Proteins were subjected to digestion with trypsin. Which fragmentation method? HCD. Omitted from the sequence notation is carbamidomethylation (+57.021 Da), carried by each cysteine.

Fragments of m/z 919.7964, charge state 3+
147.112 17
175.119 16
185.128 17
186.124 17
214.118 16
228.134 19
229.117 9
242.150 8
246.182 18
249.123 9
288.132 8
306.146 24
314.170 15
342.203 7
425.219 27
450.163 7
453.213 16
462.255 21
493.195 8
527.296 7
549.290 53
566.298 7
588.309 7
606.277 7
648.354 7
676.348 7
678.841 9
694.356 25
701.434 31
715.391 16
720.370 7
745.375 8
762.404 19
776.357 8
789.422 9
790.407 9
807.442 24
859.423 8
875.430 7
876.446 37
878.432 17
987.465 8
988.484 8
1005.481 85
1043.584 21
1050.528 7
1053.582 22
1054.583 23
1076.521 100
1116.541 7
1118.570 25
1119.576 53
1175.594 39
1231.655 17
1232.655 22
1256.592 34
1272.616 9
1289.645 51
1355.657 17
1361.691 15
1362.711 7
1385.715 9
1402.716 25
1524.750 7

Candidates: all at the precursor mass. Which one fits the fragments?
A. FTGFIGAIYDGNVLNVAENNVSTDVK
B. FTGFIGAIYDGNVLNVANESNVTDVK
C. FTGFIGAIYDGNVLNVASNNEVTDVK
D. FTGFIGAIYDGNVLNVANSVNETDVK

A

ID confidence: firm
Peak annotations:
147.11	y1
186.12	int. NV-CO
214.12	int. NV
228.13	int. LN
242.15	int. IGA
246.18	y2
249.12	b2
288.13	b3-H2O
306.15	b3
425.22	a4
450.16	int. YDGN
453.21	b4
462.26	y4
549.29	y5
566.30	b5
588.31	y11++
648.35	y6
676.35	b7-H2O
694.36	b7
745.38	y7-NH3
762.40	y7
789.42	b8-H2O
807.44	b8
859.42	y8-NH3
876.45	y8
987.47	y9-H2O
1005.48	y9
1076.52	y10
1175.59	y11
1256.59	b12
1272.62	y12-NH3
1289.65	y12
1355.66	b13
1402.72	y13
Likely co-fragmented peptide: LAEYEIISEDIADLSR (2+), giving y1 175.12, b2 185.13, b3 314.17, b5 606.28, y10 1118.57, y11 1231.66